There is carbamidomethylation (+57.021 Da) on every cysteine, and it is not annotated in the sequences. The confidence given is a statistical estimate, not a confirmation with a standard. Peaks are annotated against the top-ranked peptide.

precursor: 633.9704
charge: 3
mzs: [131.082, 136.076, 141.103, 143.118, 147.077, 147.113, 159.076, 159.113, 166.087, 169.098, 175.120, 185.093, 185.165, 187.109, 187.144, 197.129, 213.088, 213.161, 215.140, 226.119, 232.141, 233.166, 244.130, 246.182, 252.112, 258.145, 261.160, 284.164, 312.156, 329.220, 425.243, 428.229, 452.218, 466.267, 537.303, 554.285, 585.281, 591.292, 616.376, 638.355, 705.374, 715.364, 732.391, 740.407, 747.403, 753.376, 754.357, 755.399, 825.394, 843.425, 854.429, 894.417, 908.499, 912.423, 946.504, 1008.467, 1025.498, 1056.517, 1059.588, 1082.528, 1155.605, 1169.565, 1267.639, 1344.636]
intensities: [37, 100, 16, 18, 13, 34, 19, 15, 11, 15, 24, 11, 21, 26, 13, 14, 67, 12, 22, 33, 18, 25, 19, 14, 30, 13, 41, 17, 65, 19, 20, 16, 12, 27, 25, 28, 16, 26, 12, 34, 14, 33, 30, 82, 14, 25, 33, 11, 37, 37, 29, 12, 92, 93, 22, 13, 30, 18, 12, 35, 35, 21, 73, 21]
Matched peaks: 147.113 = y1 +K, 246.182 = y2 +V, 466.267 = y4 +GY, 537.303 = y5 +A, 638.355 = y6 +T, 753.376 = y7 +D, 854.429 = y8 +T, 1025.498 = y10 +GN, 159.076 = b2 +SA, 1008.467 = y10-NH3, 452.218 = b5-H2O, 131.082 = a2, 312.156 = PDV internal, 425.243 = PDVI internal, 554.285 = PDVIE internal, 136.076 = Y immonium
Best candidate: SAPDVIEYGNTDTAGYVK
ID confidence: 0.99
Modified residues: none | Formula: C83H126N20O31 | Theoretical neutral mass: 1898.8898 Da | Precursor error: -0.2 ppm | Matched intensity: 28% | Bond coverage: 9 of 17 | Taxon: Streptomyces rimosus | Measured neutral mass: 1898.889 Da

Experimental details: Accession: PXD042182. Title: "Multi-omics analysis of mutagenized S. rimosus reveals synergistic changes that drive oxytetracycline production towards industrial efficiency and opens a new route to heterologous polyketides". Sample: Streptomyces rimosus subsp. rimosus. Proteins were cut into peptides with trypsin. MS used: Q Exactive HF. Fragment m/z values are singly charged equivalents where a charge could be assigned, and as recorded otherwise.